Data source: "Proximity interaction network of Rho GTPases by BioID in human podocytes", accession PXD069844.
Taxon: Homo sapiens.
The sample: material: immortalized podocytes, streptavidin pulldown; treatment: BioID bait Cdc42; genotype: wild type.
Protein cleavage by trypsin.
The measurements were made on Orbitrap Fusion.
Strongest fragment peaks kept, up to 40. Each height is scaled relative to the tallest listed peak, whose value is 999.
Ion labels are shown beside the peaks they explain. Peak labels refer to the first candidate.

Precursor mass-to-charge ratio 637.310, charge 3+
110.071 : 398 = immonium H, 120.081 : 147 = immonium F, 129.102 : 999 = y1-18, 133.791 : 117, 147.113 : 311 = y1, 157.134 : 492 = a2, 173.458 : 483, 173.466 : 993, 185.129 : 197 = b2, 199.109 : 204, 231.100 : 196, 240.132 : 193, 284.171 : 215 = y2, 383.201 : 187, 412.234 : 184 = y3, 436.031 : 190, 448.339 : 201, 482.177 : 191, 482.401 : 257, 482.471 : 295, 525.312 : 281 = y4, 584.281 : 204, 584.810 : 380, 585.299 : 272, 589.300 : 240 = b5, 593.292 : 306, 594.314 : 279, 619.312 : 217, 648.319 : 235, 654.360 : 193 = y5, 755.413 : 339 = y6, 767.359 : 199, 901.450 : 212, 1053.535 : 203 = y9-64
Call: AIKEM[Oxidation]GFTNM[Oxidation]TEIQHK (confidence 0.99)
Chemical formula: C81H132N22O27S2
Explained intensity: 42%
Backbone bonds with an ion: 8 of 15
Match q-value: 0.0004
Protein: ATP-dependent RNA helicase DDX18 (DDX18, Q9NVP1)
Protein positions: 193-208